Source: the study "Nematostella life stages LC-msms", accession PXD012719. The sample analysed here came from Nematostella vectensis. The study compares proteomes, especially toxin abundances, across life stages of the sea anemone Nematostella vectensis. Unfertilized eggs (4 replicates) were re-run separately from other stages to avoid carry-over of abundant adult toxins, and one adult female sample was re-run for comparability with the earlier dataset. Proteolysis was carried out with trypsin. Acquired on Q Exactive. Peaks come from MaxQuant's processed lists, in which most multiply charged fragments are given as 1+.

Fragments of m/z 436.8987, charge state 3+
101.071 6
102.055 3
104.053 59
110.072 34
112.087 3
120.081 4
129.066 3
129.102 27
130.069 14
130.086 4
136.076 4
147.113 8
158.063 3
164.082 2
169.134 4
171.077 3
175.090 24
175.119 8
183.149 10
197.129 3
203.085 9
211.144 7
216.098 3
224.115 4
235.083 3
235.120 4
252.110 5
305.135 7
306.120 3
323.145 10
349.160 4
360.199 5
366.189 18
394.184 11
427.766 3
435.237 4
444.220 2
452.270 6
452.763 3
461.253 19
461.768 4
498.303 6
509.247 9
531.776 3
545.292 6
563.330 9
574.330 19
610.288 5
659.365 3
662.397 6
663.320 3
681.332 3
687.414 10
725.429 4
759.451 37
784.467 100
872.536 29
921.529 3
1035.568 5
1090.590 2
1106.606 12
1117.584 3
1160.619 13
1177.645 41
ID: MAANHPLLTGQR - secure, 99%
Formula: C55H93N19O16S
Share of listed intensity explained: 60%
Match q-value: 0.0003
Protein match: H(+)-transporting two-sector ATPase (NEMVEDRAFT_v1g246966, A7SRN1)
Protein positions: 219-230
Protein's organism: Nematostella vectensis
Measured neutral mass: 1307.674 Da
Interpreted peaks:
101.071 6 immonium Q
102.055 3 unknown
104.053 59 immonium M
110.072 34 immonium H
112.087 3 immonium R-NH3
120.081 4 unknown
129.066 3 unknown
129.102 27 unknown
130.069 14 unknown
130.086 4 unknown
136.076 4 unknown
147.113 8 unknown
158.063 3 unknown
164.082 2 unknown
169.134 4 unknown
171.077 3 unknown
175.090 24 a(2)+
175.119 8 y(1)+
183.149 10 int. PL-CO
197.129 3 unknown
203.085 9 b(2)+
211.144 7 int. PL
216.098 3 unknown
224.115 4 int. NH-CO
235.083 3 unknown
235.120 4 int. HP
252.110 5 int. NH
305.135 7 unknown
306.120 3 unknown
323.145 10 int. ANH
349.160 4 int. NHP
360.199 5 y(3)+
366.189 18 unknown
394.184 11 int. AANH
427.766 3 unknown
435.237 4 unknown
444.220 2 y(4)-NH3+
452.270 6 unknown
452.763 3 unknown
461.253 19 unknown
461.768 4 unknown
498.303 6 unknown
509.247 9 unknown
531.776 3 unknown
545.292 6 y(10)-NH3++
563.330 9 unknown
574.330 19 y(5)+
610.288 5 unknown
659.365 3 unknown
662.397 6 unknown
663.320 3 unknown
681.332 3 unknown
687.414 10 y(6)+
725.429 4 unknown
759.451 37 unknown
784.467 100 y(7)+
872.536 29 unknown
921.529 3 y(8)+
1035.568 5 y(9)+
1090.590 2 unknown
1106.606 12 y(10)+
1117.584 3 unknown
1160.619 13 y(11)-NH3+
1177.645 41 y(11)+